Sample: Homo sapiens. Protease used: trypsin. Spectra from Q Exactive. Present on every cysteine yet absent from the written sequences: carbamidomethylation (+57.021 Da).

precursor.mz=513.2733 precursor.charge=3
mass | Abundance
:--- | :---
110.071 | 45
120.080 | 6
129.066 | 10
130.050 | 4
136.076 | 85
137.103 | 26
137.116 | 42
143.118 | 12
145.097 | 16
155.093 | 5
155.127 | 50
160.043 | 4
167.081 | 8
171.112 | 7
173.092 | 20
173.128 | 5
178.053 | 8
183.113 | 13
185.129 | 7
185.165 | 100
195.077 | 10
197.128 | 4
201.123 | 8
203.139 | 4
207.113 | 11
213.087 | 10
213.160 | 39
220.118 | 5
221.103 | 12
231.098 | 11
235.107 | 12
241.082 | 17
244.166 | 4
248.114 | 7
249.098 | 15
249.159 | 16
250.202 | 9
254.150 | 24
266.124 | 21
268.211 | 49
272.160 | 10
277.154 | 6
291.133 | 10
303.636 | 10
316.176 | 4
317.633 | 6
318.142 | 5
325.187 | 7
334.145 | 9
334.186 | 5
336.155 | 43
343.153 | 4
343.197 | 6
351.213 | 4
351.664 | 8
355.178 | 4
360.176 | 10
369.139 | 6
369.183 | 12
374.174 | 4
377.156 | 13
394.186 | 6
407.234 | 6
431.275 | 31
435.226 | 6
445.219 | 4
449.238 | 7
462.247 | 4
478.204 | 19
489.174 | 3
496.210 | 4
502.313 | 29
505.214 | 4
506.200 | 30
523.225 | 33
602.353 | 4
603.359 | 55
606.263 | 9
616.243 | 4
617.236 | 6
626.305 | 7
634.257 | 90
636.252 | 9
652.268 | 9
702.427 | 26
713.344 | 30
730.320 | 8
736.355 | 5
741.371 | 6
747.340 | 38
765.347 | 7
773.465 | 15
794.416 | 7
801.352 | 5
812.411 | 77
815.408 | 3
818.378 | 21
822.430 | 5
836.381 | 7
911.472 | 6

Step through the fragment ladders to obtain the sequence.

The precursor m/z of 513.2733 at charge 3+ translates to a neutral mass of 1536.798 Da.

Start at 19.018 (water plus a proton) and follow the y series from the C-terminus:
y1 155.127: +136.109 = K(+8.01)
y2 268.211: +113.084 = L/I
y3 431.275: +163.064 = Y
y4 502.313: +71.038 = A
y5 603.359: +101.046 = T
y6 702.427: +99.068 = V
y7 773.465: +71.038 = A
From the final y ion to the whole peptide (MH+): 764.34 = a gap that this step does not resolve

b ions, from the N-terminus, starting at a proton (1.007):
b(n) 652.268: +651.261 = a gap that this step does not resolve
b(n) 765.347: +113.079 = L/I

Together the steps give [651.261 Da]LAVTAYLK(+8), with each open stretch written as its mass. L = Leu or Ile.

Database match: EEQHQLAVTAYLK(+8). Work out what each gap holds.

651.261 = EEQHQ (calculated 651.261)
Total: 1536.803 Da calculated, 1536.798 Da from the precursor.

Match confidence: 99%
Assignments:
H immonium 110.071
Y immonium 136.076
y1-H2O 137.116
y1 155.127
a2 231.098
b2-H2O 241.082
y2-H2O 250.202
internal AVT-H2O 254.150
y2 268.211
internal AVT 272.160
b5-H2O++ 317.633
internal TAY-H2O 318.142
internal TAY 336.155
internal AVTA 343.197
b3-H2O 369.139
b6-H2O++ 374.174
internal QHQ 394.186
y3 431.275
internal VTAY 435.226
internal TAYL 449.238
y4 502.313
b4-H2O 506.200
internal EQHQ 523.225
y5 603.359
b5-H2O 634.257
b5 652.268
y6 702.427
b6-H2O 747.340
b6 765.347
y7 773.465
b7-H2O 818.378